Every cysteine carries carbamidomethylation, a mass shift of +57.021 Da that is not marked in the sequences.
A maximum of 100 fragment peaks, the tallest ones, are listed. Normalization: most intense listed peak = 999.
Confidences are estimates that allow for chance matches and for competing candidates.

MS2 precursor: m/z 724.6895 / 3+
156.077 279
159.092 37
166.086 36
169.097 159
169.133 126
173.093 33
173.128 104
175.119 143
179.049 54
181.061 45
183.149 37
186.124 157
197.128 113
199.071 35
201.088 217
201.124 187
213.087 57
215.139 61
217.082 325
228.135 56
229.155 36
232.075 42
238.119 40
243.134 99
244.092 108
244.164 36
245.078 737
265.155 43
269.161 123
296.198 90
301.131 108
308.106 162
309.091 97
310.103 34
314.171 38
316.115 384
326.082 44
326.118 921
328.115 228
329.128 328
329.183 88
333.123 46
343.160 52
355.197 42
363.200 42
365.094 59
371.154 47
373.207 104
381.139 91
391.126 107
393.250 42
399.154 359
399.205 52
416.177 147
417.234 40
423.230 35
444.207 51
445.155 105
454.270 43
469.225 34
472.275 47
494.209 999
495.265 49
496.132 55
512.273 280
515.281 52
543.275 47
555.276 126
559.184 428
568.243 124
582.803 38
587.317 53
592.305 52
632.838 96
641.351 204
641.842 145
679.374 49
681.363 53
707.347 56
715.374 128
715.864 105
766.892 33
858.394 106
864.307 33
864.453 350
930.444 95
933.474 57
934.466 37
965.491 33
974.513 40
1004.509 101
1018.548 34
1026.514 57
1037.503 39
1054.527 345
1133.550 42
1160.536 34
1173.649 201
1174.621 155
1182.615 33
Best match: DEAEPVTEQPPKEVQPELH
P(correct): 70%
Precursor neutral mass: 2171.047 Da
Explained peaks:
245.078	b2
316.115	b3
864.453	y15 2+
217.082	a2
156.077	y1
555.276	internal PVTEQ
269.161	y2
445.155	b4
715.864	y12 2+
707.347	y12-NH3 2+
587.317	y10 2+
679.374	internal PPKEVQ
495.265	y4
454.270	internal PKEV
355.197	internal PKE

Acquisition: The analysed material came from Nematostella vectensis. The sample: material: whole polyps (3 females pooled); strain: North Carolina population; treatment: control (20 °C, normal conditions). Cleavage enzyme: trypsin. Data were collected with HCD fragmentation on Q Exactive.